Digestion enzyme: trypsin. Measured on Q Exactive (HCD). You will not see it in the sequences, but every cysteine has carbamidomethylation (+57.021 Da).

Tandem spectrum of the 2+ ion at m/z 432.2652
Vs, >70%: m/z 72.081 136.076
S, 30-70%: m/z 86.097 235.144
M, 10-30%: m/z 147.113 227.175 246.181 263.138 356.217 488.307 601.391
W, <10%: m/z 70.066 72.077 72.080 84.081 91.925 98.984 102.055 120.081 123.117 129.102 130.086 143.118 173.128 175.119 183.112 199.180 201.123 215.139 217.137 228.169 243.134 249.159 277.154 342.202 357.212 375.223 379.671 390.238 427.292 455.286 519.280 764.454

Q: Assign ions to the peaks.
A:
- 147.113: y1
- 246.181: y2
- 375.223: y3
- 488.307: y4
- 601.391: y5
- 764.454: y6
- 263.138: b2
- 129.102: y1-H2O
- 130.086: y1-NH3
- 228.169: y2-H2O
- 357.212: y3-H2O
- 235.144: a2
- 199.180: internal IL-CO
- 215.139: internal LE-CO
- 227.175: internal IL
- 243.134: internal LE
- 249.159: internal YI-CO
- 277.154: internal YI
- 342.202: internal LEV
- 356.217: internal ILE
- 390.238: internal YIL
- 455.286: internal ILEV
- 519.280: internal YILE
- 72.081: imm(V)
- 84.081: imm(K-NH3)
- 86.097: imm(L/I)
- 102.055: imm(E)
- 136.076: imm(Y)

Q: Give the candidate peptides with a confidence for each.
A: VYILEVK
Probability: 0.99

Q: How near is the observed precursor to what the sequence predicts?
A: m/z calculated: 432.2655. Resulting error: -0.6 ppm.

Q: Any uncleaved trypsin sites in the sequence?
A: No missed cleavages.

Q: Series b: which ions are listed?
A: b2.